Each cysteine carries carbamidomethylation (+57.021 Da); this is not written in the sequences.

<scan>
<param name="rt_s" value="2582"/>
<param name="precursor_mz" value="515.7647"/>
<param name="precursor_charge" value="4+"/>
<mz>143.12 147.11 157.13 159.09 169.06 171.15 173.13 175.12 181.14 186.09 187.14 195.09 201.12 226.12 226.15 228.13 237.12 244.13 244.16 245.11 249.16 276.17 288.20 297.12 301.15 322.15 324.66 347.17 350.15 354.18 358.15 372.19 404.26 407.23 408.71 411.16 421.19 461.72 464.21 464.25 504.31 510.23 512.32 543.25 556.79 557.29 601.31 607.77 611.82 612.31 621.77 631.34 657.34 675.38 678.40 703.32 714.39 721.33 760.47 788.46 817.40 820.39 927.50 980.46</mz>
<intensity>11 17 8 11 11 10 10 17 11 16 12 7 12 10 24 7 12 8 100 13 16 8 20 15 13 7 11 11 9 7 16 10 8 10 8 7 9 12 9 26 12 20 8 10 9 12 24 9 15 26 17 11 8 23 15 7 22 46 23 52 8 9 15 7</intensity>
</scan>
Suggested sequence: GN(deam)KYWAVQGQNVLHGYPK
Confidence: almost certain
Modified residues: deamidation on N2
Chemical formula: C95H138N26O26
Theoretical neutral mass: 2059.0276 Da
Precursor mass error: +1.0 ppm
Intensity explained: 42%
From protein: Interstitial collagenase (MMP1, P03956)
Residues: 345-362
Species: Homo sapiens
Neutral mass: 2059.030 Da
Identified fragments: [(147.11, "y1 +K"), (244.16, "y2 +P"), (407.23, "y3 +Y"), (464.25, "y4 +G"), (601.31, "y5 +H"), (714.39, "y6 +L"), (927.50, "y8 +NV"), (556.79, "y10 2+ +GQ"), (301.15, "b3 +GN(deam)K"), (464.21, "b4 +Y"), (721.33, "b6 +WA"), (820.39, "b7 +V"), (226.15, "y2-H2O"), (612.31, "y11-NH3 2+"), (703.32, "b6-H2O"), (358.15, "int. HGY"), (421.19, "int. YWA"), (159.09, "immonium W"), (557.29, "y10 2+ 13C")]

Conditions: The origin of the sample is Homo sapiens. Sample details: strain: MDA-MB-231; material: conditioned medium (secretome); method: SILAC, Q Exactive. Enzyme: trypsin. Fragmentation technique: HCD.